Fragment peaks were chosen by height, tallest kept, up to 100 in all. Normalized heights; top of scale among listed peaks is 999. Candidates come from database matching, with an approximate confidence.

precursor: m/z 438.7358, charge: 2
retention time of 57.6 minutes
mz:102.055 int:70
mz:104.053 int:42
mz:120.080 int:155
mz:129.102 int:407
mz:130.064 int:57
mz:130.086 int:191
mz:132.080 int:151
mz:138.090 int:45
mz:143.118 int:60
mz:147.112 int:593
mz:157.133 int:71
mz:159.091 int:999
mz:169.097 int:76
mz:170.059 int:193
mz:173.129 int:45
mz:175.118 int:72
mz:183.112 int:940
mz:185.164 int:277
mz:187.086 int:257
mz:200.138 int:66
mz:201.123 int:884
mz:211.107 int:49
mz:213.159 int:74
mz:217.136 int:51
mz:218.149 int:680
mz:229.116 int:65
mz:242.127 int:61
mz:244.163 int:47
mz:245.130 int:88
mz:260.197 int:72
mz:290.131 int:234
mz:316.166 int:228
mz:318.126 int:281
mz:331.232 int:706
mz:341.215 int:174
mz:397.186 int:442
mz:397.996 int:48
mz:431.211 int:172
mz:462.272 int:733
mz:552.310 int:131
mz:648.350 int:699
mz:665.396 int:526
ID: EVWMLAK (prob. 99%)
Calculated monoisotopic mass: 875.4575 Da
Explained intensity: 69%
Backbone bonds with an ion: 5 of 6
Protein's organism: Vibrio cholerae
Measured neutral mass: 875.457 Da
Stretches of unproven order: E1-V2
Ions assigned:
| m/z | ion |
|---|---|
| 147.112 | y1 |
| 218.149 | y2 |
| 331.232 | y3 |
| 462.272 | y4 |
| 648.350 | y5 |
| 229.116 | b2 |
| 129.102 | y1-H2O |
| 130.086 | y1-NH3 |
| 200.138 | y2-H2O |
| 316.166 | y5-NH3++ |
| 211.107 | b2-H2O |
| 397.186 | b3-H2O |
| 102.055 | a1 |
| 201.123 | a2 |
| 217.136 | internal ML-CO |
| 245.130 | internal ML |
| 290.131 | internal WM-CO |
| 318.126 | internal WM |
| 431.211 | internal WML |
| 104.053 | M immonium |
| 159.091 | W immonium |

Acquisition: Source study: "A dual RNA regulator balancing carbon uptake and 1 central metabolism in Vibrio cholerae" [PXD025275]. Taxonomy: Vibrio cholerae O1 biovar El Tor str. N16961. Protein digestion was performed with trypsin. Instrument and fragmentation method: Q Exactive Plus, HCD.